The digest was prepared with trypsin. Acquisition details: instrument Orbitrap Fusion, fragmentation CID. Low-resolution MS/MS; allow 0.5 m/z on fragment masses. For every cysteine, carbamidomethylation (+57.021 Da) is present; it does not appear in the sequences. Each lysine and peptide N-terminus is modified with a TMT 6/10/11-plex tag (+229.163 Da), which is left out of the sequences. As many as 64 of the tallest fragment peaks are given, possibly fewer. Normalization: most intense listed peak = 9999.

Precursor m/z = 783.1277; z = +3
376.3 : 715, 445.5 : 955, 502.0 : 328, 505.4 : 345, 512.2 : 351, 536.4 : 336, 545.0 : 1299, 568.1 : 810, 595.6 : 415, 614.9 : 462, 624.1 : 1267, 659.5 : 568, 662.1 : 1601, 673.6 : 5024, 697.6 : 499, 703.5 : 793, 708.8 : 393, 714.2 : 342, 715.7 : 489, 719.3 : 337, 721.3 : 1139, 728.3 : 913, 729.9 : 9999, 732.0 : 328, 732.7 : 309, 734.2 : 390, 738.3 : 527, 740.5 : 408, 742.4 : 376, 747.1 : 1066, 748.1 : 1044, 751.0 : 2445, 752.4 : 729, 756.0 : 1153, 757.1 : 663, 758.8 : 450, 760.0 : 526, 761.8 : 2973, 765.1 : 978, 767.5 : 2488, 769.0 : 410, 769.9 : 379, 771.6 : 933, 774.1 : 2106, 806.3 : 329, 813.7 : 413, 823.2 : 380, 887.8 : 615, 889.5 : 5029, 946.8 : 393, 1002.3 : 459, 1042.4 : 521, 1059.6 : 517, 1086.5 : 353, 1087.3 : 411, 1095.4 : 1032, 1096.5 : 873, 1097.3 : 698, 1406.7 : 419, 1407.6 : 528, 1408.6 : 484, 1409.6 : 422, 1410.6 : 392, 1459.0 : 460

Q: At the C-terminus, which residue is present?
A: Lysine, symbol K.

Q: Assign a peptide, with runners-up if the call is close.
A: SKVTVDTGVIPASEEK
Chance of being right: 99%

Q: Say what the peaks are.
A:
- 376.3: y1
- 445.5: y6++
- 502.0: y7++
- 505.4: y2
- 545.0: b6++
- 624.1: b8++
- 673.6: b9++
- 703.5: y4-H2O
- 721.3: y4
- 729.9: b10++
- 889.5: y6
- 1459.0: b10